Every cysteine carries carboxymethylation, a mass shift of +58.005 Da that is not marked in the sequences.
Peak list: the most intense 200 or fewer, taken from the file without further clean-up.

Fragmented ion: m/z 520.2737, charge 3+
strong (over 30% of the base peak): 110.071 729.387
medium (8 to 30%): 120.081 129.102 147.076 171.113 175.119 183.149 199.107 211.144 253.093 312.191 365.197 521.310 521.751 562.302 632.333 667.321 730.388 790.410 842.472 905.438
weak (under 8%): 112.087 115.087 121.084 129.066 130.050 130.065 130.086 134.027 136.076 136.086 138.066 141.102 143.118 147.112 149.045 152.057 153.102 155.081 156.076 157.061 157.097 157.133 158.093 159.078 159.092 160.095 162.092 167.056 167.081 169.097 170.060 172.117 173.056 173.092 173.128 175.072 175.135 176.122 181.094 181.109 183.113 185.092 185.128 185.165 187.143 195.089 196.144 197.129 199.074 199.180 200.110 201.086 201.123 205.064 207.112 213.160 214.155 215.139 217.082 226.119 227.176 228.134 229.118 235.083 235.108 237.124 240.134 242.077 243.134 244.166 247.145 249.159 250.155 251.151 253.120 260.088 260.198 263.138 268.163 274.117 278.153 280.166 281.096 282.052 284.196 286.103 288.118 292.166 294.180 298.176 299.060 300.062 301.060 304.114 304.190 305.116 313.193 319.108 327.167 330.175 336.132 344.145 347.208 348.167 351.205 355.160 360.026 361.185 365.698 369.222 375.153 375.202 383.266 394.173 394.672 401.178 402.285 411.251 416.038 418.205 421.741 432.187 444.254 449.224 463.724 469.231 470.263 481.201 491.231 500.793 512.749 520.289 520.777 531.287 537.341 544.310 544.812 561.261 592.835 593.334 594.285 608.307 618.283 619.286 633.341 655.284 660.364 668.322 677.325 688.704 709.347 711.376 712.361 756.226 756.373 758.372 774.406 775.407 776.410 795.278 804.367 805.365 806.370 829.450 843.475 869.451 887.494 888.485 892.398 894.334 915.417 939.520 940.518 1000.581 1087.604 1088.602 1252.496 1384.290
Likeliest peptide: SSEAPSLINEEVKR (prob. 90%)
Mods: none | Elemental formula: C65H111N19O25 | Calculated mass: 1557.7999 Da | Precursor mass error: -0.4 ppm | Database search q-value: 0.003 | Protein match: Dolichyl-diphosphooligosaccharide--protein glycosyltransferase subunit 1 (RPN1, F7FXJ4) | Measured neutral mass: 1557.799 Da | Peptide ends: one end was not made by the enzyme | Residues the ladder does not order: V12-K13
Fragment matches:
* 175.12 = y1
* 147.08 = a2
* 774.41 = y6
* 175.07 = b2
* 286.10 = b3-H2O
* 887.49 = y7
* 592.84 = y10++
* 157.06 = b2-H2O
* 775.41 = y6 iso1
* 1087.60 = y9
* 593.33 = y10++ iso1
* 158.09 = y1-NH3
* 304.11 = b3
* 1000.58 = y8
* 112.09 = imm(R-NH3)
* 444.25 = y7++
* 544.31 = y9++
* 1088.60 = y9 iso1
* 375.15 = b4
* 660.36 = y5
* 402.29 = y3
* 544.81 = y9++ iso1
* 500.79 = y8++
* 176.12 = y1 iso1
* 776.41 = y6 iso2

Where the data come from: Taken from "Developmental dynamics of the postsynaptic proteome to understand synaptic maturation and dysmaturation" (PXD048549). The study's record names Callithrix jacchus and Mus musculus. The study tracks how the protein composition of the postsynaptic density changes during brain development in mice (2 to 12 weeks) and common marmosets (0 to 24 months) using label-free proteomics of purified postsynaptic density fractions. This dataset holds a single marmoset brain run, so it supports no within-dataset comparison. Sample conditions: health: normal; time: adult; extract: postsynaptic density fraction. Proteolysis was carried out with trypsin. The instrument in this experiment was Q Exactive HF-X; ions were fragmented by HCD.